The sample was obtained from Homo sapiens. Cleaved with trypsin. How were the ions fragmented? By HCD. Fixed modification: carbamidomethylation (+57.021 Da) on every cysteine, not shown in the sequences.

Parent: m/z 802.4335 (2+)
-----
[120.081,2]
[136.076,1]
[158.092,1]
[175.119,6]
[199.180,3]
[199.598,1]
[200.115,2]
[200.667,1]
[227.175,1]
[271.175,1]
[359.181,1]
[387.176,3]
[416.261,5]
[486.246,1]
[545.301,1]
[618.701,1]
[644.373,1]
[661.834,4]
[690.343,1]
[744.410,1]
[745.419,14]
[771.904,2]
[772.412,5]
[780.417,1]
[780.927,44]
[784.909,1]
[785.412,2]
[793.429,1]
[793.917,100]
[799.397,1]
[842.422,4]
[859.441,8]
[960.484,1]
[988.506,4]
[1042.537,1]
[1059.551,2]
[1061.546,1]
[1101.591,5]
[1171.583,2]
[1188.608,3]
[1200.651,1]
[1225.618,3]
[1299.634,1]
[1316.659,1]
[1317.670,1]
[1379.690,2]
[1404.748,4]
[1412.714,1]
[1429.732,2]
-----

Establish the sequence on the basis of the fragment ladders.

Precursor m/z 802.4335, charge 2+, neutral mass 1602.852 Da.

y series, read from the C-terminus, beginning at water plus a proton (19.018):
y1 175.119: +156.101 = R
y3 416.261: +241.142 = perhaps L/I + Q (order unknown)
y4 545.301: +129.040 = E
y5 644.373: +99.072 = V
y6 745.419: +101.046 = T
y8 988.506: +243.087 = perhaps D + Q, or E + N, or G + W (order unknown)
y9 1101.591: +113.085 = L/I
y10 1200.651: +99.060 = V
y12 1404.748: +204.097 = perhaps F + G (order unknown)
The gap from the last y ion to the whole peptide (MH+) is 199.11, which corresponds to perhaps A + Q (order unknown)

b ladder, read from the N-terminal end, beginning with a proton (1.007):
b? 200.115: +199.108 = perhaps A + Q (order unknown)
b? 744.410: +544.295 = an unread stretch
b? 859.441: +115.031 = D
b? 960.484: +101.043 = T
b? 1059.551: +99.067 = V
b? 1188.608: +129.057 = E
b? 1316.659: +128.051 = Q
b? 1429.732: +113.073 = L/I
MH+ less water exceeds the last b ion by 156.12, corresponding to R

The complement of y 988.506 lies 128.05 from b 744.410: Q

Partial sequence: <199.108><204.097>VLQDTVEQLR. Leu and Ile weigh the same, so both are written L.

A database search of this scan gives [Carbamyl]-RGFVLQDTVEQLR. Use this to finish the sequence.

The gap of 199.108 is [Carbamyl]-R, calculated 199.107.
The gap of 204.097 is GF, calculated 204.090.
Whole peptide: calculated 1602.848 Da, measured 1602.852.

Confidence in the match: 99%
Interpreted peaks: {"120.081": "Imm-F", "158.092": "y1-NH3", "175.119": "y1", "200.115": "b1", "271.175": "y2-NH3", "387.176": "b3-NH3", "416.261": "y3", "486.246": "b4-NH3", "545.301": "y4", "644.373": "y5", "744.410": "b6", "745.419": "y6", "793.429": "p-H2O++", "793.917": "p-NH3++", "842.422": "b7-NH3", "859.441": "b7", "960.484": "b8", "988.506": "y8", "1042.537": "b9-NH3", "1059.551": "b9", "1101.591": "y9", "1171.583": "b10-NH3", "1188.608": "b10", "1200.651": "y10", "1299.634": "b11-NH3", "1316.659": "b11", "1317.670": "b11 iso1", "1404.748": "y12", "1412.714": "b12-NH3", "1429.732": "b12"}